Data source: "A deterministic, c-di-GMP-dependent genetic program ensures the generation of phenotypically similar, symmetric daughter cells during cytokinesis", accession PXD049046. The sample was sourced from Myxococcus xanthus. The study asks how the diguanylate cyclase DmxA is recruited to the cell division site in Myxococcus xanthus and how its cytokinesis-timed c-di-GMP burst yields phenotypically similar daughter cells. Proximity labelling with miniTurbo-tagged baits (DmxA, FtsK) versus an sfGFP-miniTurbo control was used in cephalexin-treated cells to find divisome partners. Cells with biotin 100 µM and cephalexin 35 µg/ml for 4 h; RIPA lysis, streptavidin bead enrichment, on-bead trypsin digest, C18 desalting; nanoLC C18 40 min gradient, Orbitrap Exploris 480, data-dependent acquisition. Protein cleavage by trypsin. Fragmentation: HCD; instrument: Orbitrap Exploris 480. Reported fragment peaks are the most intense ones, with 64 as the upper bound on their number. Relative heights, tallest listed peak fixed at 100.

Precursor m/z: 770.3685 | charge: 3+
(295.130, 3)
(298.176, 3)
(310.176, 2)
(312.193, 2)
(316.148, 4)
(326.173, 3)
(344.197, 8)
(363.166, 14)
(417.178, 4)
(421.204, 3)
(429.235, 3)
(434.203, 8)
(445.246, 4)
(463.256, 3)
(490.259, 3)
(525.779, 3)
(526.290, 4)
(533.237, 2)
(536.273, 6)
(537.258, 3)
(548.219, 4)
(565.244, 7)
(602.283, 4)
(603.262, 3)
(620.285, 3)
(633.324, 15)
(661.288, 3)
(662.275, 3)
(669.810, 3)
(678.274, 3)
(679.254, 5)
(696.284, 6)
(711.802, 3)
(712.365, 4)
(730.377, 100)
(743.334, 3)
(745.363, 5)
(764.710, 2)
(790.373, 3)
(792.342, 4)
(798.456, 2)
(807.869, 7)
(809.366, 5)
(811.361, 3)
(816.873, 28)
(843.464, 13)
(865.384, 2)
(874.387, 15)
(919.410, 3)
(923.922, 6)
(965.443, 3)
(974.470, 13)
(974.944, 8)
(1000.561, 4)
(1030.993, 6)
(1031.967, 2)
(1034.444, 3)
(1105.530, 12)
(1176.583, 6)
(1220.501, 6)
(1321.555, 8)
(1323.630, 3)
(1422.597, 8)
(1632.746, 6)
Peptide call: FTITVDPLTTDADEKEHTFE
Assignment confidence: 50%
Next best: FTLTVDPLTTDADEKEHTFE 50%
Labelled peaks (best match):
- 816.873: y14++
- 874.387: y15++
- 1422.597: y12
- 1321.555: y11
- 344.197: b3-H2O
- 807.869: y14-H2O++
- 1030.993: y18++
- 923.922: y16++
- 1220.501: y10
- 1632.746: y14
- 445.246: b4-H2O
- 316.148: int(TVD)
- 1034.444: y8
- 429.235: int(ITVD)
- 711.802: y12++
- 661.288: y11++
- 919.410: y7
- 662.275: y5
- 463.256: b4
- 965.443: y17-H2O++
- 295.130: y2
- 326.173: int(DPL)
- 790.373: y6
- 865.384: y15-H2O++
- 312.193: int(PLT)
- 533.237: y4